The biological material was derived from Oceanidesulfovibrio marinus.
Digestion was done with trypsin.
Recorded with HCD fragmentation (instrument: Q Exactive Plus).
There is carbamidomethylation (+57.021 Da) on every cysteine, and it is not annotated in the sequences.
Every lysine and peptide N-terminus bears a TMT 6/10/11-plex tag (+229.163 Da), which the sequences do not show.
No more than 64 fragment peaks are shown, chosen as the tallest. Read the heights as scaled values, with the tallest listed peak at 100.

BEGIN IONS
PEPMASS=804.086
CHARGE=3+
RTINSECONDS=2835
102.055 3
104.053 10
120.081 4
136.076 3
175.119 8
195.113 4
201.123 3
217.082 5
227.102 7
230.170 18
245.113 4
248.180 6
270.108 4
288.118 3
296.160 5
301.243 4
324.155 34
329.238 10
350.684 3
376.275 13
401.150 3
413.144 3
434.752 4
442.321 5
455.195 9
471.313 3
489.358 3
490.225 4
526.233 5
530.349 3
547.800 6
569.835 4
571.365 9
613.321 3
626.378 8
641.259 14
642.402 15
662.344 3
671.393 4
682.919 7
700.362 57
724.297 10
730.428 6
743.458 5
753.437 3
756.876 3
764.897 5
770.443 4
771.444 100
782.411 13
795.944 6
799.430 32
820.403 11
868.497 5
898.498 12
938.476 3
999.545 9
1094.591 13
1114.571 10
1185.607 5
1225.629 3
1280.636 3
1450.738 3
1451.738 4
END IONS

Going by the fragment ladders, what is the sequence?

For the precursor at m/z 804.086 in charge state 3+, the neutral mass is 2409.236 Da.

y ladder from the C-terminus, baseline water + proton = 19.018:
y ion 490.225: +471.207 = a gap, left open
y ion 700.362: +210.137 = a gap, perhaps L/I + P
y ion 799.430: +99.068 = V
y ion 898.498: +99.068 = V
y ion 999.545: +101.047 = T
y ion 1114.571: +115.026 = D
y ion 1185.607: +71.036 = A
MH+ exceeds the last y ion by 1224.64, corresponding to a gap, left open

Starting from a proton (1.007), the b series reads from the N-terminus:
b1 329.238: +328.231 = V with the terminal +229.16
b2 442.321: +113.083 = L/I
b3 571.365: +129.044 = E
b4 642.402: +71.037 = A
b5 771.444: +129.042 = E
b6 868.497: +97.053 = P
b8 1094.591: +226.094 = a gap, perhaps E + P
b9 1225.629: +131.038 = M

Combined: VLEAEP{226.094}MADTVV{210.137}{471.207}. These steps give only the mass of each gap. Mass does not tell L from I, so L stands for either.

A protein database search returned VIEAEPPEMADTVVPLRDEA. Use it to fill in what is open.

- PE: calculated 226.095, observed 226.094
- PL: calculated 210.137, observed 210.137
- RDEA: calculated 471.208, observed 471.207
Its calculated mass is 2409.230 Da, and the precursor gives 2409.236.

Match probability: 99%
Fragment ions:
| m/z | ion |
|---|---|
| 490.225 | y4 |
| 700.362 | y6 |
| 350.684 | y6^2 |
| 799.430 | y7 |
| 898.498 | y8 |
| 999.545 | y9 |
| 1114.571 | y10 |
| 1185.607 | y11 |
| 820.403 | y15^2 |
| 329.238 | b1 |
| 442.321 | b2 |
| 571.365 | b3 |
| 642.402 | b4 |
| 771.444 | b5 |
| 868.497 | b6 |
| 1094.591 | b8 |
| 1225.629 | b9 |
| 753.437 | b5-18 |
| 301.243 | a1 |
| 195.113 | internal PP |
| 201.123 | internal TV |
| 217.082 | internal DT |
| 227.102 | internal EP |
| 270.108 | internal ADT-18 |
| 288.118 | internal ADT |
| 324.155 | internal EPP |
| 455.195 | internal PPEM |
| 526.233 | internal PPEMA |
| 641.259 | internal PPEMAD |
| 102.055 | E immonium |
| 104.053 | M immonium |
| 230.170 | cleaved tag |